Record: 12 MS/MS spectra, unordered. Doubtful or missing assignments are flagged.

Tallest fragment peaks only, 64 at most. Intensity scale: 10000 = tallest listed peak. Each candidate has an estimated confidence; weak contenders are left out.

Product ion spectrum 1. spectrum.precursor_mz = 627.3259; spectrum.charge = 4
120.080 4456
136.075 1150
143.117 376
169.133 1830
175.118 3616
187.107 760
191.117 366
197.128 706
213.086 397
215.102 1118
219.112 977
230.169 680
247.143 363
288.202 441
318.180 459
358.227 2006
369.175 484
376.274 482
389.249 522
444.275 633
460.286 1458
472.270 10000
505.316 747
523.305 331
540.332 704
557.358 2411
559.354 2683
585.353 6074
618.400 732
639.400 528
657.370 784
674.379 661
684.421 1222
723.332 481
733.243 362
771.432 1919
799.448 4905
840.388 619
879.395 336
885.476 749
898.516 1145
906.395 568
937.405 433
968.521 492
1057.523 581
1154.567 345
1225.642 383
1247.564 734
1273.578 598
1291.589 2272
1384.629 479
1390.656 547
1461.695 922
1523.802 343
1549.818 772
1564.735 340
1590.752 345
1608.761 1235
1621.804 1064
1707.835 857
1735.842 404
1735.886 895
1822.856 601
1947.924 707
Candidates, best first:
1. (+229.16)-QNLVDVFAVPVGDNPDVATLR with a calcium ion in place of two protons (+37.947 Da); the site is not settled, 0.90
Ion assignments: 120.080 imm F, 169.133 internal VP-CO, 175.118 y1, 187.107 internal VD-CO, 191.117 internal FA-CO, 197.128 internal VP, 213.086 internal PD, 215.102 internal VD, 219.112 internal FA, 230.169 intact tag, 247.143 internal VF, 288.202 y2, 318.180 internal VFA, 358.227 b1, 389.249 y3, 444.275 a2, 460.286 y4, 472.270 b2, 557.358 a3, 559.354 y5, 585.353 b3, 674.379 y6, 684.421 b4, 771.432 y7, 799.448 b5, 885.476 y8, 898.516 b6, 1273.578 y12-H2O, 1291.589 y12, 1390.656 y13, 1461.695 y14, 1590.752 y15-H2O, 1608.761 y15, 1621.804 b13, 1707.835 y16, 1735.842 b14, 1822.856 y17, 1947.924 b16

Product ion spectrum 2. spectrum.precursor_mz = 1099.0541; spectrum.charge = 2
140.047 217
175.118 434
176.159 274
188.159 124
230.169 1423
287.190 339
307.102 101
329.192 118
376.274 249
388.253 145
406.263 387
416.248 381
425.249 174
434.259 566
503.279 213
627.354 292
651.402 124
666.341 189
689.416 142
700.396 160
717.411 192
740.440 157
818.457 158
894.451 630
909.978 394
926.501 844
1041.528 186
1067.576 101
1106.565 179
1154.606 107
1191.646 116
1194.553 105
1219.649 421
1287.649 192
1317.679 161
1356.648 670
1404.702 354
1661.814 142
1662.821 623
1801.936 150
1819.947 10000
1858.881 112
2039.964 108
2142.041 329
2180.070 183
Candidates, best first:
1. (+229.16)-QAVERYDVSGSSTNEIGR, 0.25
2. (+229.16)-TSTQMINFYDDFQK(+229.16) at M+1, 0.15
Ion assignments under the best match: 175.118 y1, 230.169 intact tag, 1106.565 y11, 1317.679 b10-NH3, 1404.702 b11-NH3

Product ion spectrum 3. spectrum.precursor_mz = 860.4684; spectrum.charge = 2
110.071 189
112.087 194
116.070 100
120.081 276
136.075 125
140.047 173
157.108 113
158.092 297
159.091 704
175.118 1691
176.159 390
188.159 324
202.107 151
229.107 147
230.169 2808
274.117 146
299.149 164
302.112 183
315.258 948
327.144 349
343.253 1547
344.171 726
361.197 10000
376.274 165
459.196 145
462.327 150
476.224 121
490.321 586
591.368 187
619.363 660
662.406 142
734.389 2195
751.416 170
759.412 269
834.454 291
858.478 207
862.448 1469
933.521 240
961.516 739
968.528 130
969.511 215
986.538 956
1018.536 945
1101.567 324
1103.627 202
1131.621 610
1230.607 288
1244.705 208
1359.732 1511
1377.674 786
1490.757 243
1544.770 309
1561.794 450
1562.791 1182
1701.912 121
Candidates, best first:
1. (+229.16)-LFEDQVGLLDWR, 0.99
Ion assignments: 112.087 imm R-NH3, 120.081 imm F, 157.108 y1-H2O, 158.092 y1-NH3, 159.091 imm W, 175.118 y1, 230.169 intact tag, 274.117 internal DW-CO, 302.112 internal DW, 315.258 a1, 343.253 b1, 344.171 y2-NH3, 361.197 y2, 459.196 y3-NH3, 462.327 a2, 476.224 y3, 490.321 b2, 591.368 a3, 619.363 b3, 734.389 b4, 759.412 y6, 834.454 a5, 858.478 y7, 862.448 b5, 933.521 a6, 961.516 b6, 968.528 y8-H2O, 969.511 y8-NH3, 986.538 y8, 1018.536 b7, 1101.567 y9, 1103.627 a8, 1131.621 b8, 1230.607 y10, 1244.705 b9, 1359.732 b10, 1377.674 y11

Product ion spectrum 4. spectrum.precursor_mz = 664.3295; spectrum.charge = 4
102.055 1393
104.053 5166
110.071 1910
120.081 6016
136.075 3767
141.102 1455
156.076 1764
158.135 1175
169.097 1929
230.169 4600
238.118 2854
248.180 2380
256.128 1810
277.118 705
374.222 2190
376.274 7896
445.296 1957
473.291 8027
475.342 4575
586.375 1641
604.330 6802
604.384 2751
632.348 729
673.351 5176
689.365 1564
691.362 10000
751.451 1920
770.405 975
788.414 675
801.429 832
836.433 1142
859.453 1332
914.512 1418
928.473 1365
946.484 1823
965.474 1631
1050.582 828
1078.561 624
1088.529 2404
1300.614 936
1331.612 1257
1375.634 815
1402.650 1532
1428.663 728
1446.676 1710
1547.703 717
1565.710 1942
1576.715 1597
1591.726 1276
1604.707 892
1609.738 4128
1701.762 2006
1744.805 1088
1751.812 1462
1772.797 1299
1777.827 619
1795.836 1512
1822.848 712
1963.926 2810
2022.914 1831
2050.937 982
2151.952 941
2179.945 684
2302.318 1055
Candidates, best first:
1. (+229.16)-GSVMSPASVYAGTEPAMFEVK(+229.16) and a calcium ion in place of two protons (+37.947 Da), position not fixed by the fragments, 0.90
Ion assignments: 102.055 imm E, 104.053 imm M, 120.081 imm F, 136.075 imm Y, 141.102 internal PA-CO, 169.097 internal PA, 230.169 intact tag, 238.118 internal SPA-H2O, 256.128 internal SPA, 277.118 internal FE, 374.222 b2, 376.274 y1, 445.296 a3, 473.291 b3, 475.342 y2, 586.375 y3-H2O, 604.330 b4, 604.384 y3, 673.351 b5-H2O, 691.362 b5, 751.451 y4, 770.405 b6-H2O, 788.414 b6, 859.453 b7, 928.473 b8-H2O, 946.484 b8, 1050.582 y7, 1300.614 y9-H2O, 1375.634 y10, 1428.663 y11-H2O, 1446.676 y11, 1576.715 a14, 1591.726 y12-H2O, 1604.707 b14, 1609.738 y12, 1701.762 b15, 1744.805 a16, 1772.797 b16, 1777.827 y14-H2O, 1795.836 y14, 1963.926 y16, 2151.952 a19, 2179.945 b19

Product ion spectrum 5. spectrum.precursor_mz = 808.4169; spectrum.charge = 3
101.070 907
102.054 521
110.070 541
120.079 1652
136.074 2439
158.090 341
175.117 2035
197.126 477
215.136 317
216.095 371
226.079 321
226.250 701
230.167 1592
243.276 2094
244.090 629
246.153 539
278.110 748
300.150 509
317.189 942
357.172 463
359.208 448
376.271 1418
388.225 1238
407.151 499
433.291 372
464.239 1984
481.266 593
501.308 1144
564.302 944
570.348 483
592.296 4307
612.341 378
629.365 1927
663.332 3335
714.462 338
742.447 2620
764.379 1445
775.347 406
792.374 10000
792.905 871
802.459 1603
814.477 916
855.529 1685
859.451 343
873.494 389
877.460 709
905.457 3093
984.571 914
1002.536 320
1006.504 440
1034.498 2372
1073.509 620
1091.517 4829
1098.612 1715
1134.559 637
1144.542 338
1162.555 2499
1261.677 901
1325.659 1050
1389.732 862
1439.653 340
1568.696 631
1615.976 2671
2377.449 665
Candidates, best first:
1. (+229.16)-D(-18.01)HQAELEGAYNELLQLAAAR, 0.90
Ion assignments: 101.070 imm Q, 102.054 imm E, 110.070 imm H, 136.074 imm Y, 158.090 y1-NH3, 175.117 y1, 216.095 internal NE-CO, 226.079 internal NE-H2O, 230.167 intact tag, 244.090 internal NE, 246.153 y2, 278.110 internal YN, 300.150 internal LEG, 317.189 y3, 357.172 internal NEL, 388.225 y4, 407.151 internal YNE, 464.239 b2, 501.308 y5, 564.302 a3, 592.296 b3, 612.341 y6-NH3, 629.365 y6, 663.332 b4, 742.447 y7, 764.379 a5, 775.347 b5-NH3, 792.374 b5, 855.529 y8, 877.460 a6, 905.457 b6, 984.571 y9, 1006.504 a7, 1034.498 b7, 1073.509 b8-H2O, 1091.517 b8, 1098.612 y10, 1134.559 a9, 1144.542 b9-H2O, 1162.555 b9, 1261.677 y11, 1389.732 y13, 1439.653 b11, 1568.696 b12

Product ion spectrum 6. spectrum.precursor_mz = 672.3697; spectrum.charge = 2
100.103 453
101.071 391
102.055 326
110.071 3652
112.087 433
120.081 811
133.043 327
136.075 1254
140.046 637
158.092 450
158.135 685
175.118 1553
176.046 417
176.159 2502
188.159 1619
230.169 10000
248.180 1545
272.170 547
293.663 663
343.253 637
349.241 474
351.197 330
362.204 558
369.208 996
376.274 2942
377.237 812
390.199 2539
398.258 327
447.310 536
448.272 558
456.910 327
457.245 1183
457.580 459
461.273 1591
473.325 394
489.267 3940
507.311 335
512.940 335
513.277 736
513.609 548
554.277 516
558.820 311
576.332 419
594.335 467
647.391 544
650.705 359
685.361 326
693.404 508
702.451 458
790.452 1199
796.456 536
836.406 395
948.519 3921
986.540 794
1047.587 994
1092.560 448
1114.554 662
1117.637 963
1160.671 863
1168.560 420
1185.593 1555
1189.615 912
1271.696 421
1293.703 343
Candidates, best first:
1. (+229.16)-FAQMEMK(+229.16) at M+1, 0.55
Ion assignments: 101.071 imm Q, 102.055 imm E, 120.081 imm F, 230.169 intact tag, 349.241 a1, 376.274 y1, 377.237 b1, 448.272 b2, 507.311 y2, 576.332 b3, 836.406 b5

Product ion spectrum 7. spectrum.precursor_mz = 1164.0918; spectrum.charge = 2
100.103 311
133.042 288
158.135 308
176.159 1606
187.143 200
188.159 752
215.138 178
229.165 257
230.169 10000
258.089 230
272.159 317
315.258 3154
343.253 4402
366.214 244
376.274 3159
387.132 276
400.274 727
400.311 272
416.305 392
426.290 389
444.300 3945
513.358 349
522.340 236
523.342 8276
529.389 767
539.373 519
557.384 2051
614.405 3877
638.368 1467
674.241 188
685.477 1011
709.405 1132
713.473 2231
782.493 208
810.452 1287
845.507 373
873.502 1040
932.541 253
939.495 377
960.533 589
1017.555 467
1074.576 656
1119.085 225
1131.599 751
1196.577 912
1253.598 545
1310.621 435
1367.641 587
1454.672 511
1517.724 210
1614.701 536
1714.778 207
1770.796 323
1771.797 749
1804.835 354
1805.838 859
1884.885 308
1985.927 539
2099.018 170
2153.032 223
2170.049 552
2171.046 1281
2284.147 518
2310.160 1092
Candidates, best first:
1. (+229.16)-ITLGVC(+57.02)SGGGPC(+57.02)ETADFK(+229.16), 0.99
Ion assignments: 133.042 imm C(cam), 187.143 internal TL-CO, 215.138 internal TL, 230.169 intact tag, 258.089 internal PC(+57.02), 272.159 internal TLG, 315.258 a1, 343.253 b1, 376.274 y1, 387.132 internal PC(+57.02)E, 416.305 a2, 426.290 b2-H2O, 444.300 b2, 523.342 y2, 529.389 a3, 539.373 b3-H2O, 557.384 b3, 614.405 b4, 638.368 y3, 674.241 internal PC(+57.02)ETAD, 685.477 a5, 709.405 y4, 713.473 b5, 810.452 y5, 845.507 a6, 873.502 b6, 932.541 a7, 939.495 y6, 960.533 b7, 1017.555 b8, 1074.576 b9, 1131.599 b10, 1196.577 y8, 1253.598 y9, 1310.621 y10, 1367.641 y11, 1454.672 y12, 1517.724 b13, 1614.701 y13, 1770.796 y15, 1804.835 b16

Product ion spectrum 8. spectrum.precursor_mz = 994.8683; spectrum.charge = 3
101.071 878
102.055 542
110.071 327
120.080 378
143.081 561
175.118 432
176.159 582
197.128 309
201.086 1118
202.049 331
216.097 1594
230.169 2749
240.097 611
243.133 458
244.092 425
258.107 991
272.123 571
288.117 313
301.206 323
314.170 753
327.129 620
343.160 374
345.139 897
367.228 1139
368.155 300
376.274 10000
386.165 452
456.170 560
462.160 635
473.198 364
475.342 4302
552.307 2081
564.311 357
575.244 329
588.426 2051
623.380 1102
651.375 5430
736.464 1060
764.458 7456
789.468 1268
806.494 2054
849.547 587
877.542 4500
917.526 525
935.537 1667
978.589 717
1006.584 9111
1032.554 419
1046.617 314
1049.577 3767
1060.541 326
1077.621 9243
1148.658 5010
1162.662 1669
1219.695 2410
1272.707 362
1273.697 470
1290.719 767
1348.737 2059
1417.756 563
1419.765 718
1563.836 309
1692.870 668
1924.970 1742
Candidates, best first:
1. (+229.16)-HGQVLLEAAAESQEQLNEW(+31.99)LVK(+229.16), 0.90
Ion assignments: 101.071 imm Q, 102.055 imm E, 110.071 imm H, 143.081 internal AA, 201.086 internal EA, 216.097 internal SQ, 230.169 intact tag, 240.097 internal QE-H2O, 243.133 internal LE, 244.092 internal NE, 258.107 internal QE, 272.123 internal EAA, 288.117 internal AES, 314.170 internal LEA, 327.129 internal ESQ-H2O, 343.160 internal EAAA, 345.139 internal ESQ, 367.228 b1, 368.155 internal QEQ-H2O, 376.274 y1, 386.165 internal QEQ, 462.160 internal NEW(+31.99), 473.198 internal SQEQ, 475.342 y2, 552.307 b3, 575.244 internal LNEW(+31.99), 588.426 y3, 623.380 a4, 651.375 b4, 736.464 a5, 764.458 b5, 789.468 y4-NH3, 806.494 y4, 849.547 a6, 877.542 b6, 917.526 y5-H2O, 935.537 y5, 978.589 a7, 1006.584 b7, 1032.554 y6-NH3, 1049.577 y6, 1077.621 b8, 1148.658 b9, 1162.662 y7, 1219.695 b10, 1272.707 y8-H2O, 1273.697 y8-NH3, 1290.719 y8, 1348.737 b11, 1417.756 b12-H2O, 1419.765 y9, 1563.836 b13, 1692.870 b14

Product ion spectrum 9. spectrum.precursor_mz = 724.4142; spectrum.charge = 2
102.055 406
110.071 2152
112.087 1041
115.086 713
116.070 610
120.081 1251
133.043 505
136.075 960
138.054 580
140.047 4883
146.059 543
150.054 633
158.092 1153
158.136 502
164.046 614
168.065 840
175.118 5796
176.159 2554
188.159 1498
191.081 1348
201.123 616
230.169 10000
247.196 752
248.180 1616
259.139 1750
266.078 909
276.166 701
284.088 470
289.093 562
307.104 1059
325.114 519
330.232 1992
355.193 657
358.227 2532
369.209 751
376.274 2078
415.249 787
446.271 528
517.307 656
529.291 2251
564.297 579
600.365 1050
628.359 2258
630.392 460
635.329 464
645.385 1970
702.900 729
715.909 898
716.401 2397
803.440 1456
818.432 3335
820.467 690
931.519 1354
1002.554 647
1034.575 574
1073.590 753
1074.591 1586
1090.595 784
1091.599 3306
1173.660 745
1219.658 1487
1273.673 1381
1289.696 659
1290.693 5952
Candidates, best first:
1. (+229.16)-QGNVW(+3.99)IAAVTR, 0.90
Ion assignments: 112.087 imm R-NH3, 158.092 y1-NH3, 175.118 y1, 230.169 intact tag, 259.139 y2-NH3, 276.166 y2, 330.232 a1, 358.227 b1, 415.249 b2, 446.271 y4, 517.307 y5, 529.291 b3, 600.365 a4, 628.359 b4, 630.392 y6, 803.440 y7-NH3, 818.432 b5, 820.467 y7, 931.519 b6, 1002.554 b7, 1073.590 b8, 1090.595 y10

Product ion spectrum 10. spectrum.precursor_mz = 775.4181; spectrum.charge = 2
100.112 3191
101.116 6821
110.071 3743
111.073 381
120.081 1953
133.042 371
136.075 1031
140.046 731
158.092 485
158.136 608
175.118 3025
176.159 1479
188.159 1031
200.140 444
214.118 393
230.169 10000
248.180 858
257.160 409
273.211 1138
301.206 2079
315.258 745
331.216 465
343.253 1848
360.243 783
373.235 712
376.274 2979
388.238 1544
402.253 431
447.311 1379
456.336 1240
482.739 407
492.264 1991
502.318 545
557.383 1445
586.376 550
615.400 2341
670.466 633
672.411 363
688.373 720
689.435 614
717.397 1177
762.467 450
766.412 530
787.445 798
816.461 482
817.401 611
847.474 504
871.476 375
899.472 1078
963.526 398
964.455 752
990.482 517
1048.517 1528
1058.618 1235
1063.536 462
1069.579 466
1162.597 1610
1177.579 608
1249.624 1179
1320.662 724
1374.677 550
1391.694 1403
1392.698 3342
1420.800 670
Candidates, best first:
1. (+229.16)-ASPW(+31.99)GGFVNVVR, 0.90
Ion assignments: 120.081 imm F, 158.092 y1-NH3, 175.118 y1, 230.169 intact tag, 257.160 y2-NH3, 273.211 a1, 301.206 b1, 360.243 a2, 388.238 b2, 766.412 parent-H2O++, 817.401 b6, 847.474 y8, 1048.517 y9-NH3, 1063.536 b8, 1162.597 y10, 1177.579 b9, 1249.624 y11

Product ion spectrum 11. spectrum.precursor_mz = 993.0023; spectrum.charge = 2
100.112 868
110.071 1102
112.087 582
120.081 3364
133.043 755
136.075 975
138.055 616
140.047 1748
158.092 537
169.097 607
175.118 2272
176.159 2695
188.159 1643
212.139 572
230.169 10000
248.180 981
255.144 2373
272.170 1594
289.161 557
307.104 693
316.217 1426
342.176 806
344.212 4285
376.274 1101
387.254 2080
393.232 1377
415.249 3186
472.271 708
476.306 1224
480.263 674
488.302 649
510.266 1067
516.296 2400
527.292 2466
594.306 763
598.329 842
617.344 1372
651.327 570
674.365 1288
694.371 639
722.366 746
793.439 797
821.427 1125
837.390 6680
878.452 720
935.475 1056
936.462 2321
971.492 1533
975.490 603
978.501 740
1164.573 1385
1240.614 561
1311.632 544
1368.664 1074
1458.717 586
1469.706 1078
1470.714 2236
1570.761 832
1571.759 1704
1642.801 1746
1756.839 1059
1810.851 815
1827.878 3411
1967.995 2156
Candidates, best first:
1. (+229.16)-NATTGFGGFGTFAPASPR, 0.99
Ion assignments: 112.087 imm R-NH3, 120.081 imm F, 158.092 y1-NH3, 169.097 internal AP, 175.118 y1, 230.169 intact tag, 255.144 y2-NH3, 272.170 y2, 316.217 a1, 342.176 y3-NH3, 344.212 b1, 387.254 a2, 415.249 b2, 488.302 a3, 510.266 y5-NH3, 516.296 b3, 527.292 y5, 598.329 y6, 617.344 b4, 674.365 b5, 793.439 a6, 821.427 b6, 878.452 b7, 935.475 b8, 1164.573 y12, 1240.614 b11, 1311.632 y13, 1368.664 y14, 1458.717 b13, 1469.706 y15, 1570.761 y16

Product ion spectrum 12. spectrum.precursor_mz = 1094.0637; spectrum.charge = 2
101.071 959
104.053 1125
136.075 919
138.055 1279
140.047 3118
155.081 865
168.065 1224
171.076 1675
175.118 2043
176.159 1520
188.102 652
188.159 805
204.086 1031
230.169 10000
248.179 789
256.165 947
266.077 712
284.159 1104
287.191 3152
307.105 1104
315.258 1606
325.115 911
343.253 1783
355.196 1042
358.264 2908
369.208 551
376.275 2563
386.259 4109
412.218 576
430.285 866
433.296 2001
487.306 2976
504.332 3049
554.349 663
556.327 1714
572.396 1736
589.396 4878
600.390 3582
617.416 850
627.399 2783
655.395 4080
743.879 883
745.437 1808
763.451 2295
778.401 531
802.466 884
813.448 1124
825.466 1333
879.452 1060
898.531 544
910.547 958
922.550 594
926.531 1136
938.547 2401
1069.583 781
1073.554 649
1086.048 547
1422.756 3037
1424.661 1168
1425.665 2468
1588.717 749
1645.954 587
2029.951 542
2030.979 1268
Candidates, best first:
1. (+229.16)-ISGIYPSC(+57.02)SITC(+57.02)NAGK(+229.16) at M+1, 0.40
Ion assignments: 136.075 imm Y, 230.169 intact tag, 315.258 a1, 343.253 b1, 358.264 y1-H2O, 376.275 y1, 430.285 b2, 433.296 y2, 487.306 b3, 504.332 y3, 572.396 a4, 600.390 b4, 745.437 b5-H2O, 763.451 b5, 778.401 y5, 879.452 y6

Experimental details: Species: Nematostella vectensis. enzyme=trypsin. Instrument used: Q Exactive.